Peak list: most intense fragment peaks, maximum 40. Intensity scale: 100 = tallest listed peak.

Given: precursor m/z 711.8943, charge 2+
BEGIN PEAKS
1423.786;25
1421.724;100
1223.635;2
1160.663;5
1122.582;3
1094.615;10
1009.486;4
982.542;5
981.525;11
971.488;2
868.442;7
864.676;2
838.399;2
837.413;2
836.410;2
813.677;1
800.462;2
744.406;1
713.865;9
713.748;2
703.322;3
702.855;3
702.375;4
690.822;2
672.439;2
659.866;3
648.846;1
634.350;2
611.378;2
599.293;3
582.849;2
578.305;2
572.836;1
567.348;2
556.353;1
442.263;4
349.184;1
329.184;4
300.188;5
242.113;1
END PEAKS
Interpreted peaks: 329.18 (b2), 442.26 (b3), 868.44 (y8), 981.53 (y9), 1094.62 (y10)
Leading candidate: NK(hib)IISIFSGTEK 40%
Observed mass: 1421.774 Da

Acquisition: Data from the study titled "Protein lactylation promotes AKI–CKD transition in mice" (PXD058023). Sample organism: Mus musculus. Recorded for this sample: material: kidney. The proteins were cleaved with trypsin. Instrument = timsTOF Pro. Multiply charged fragments may be listed at their singly charged m/z, since the data were charge-deconvoluted.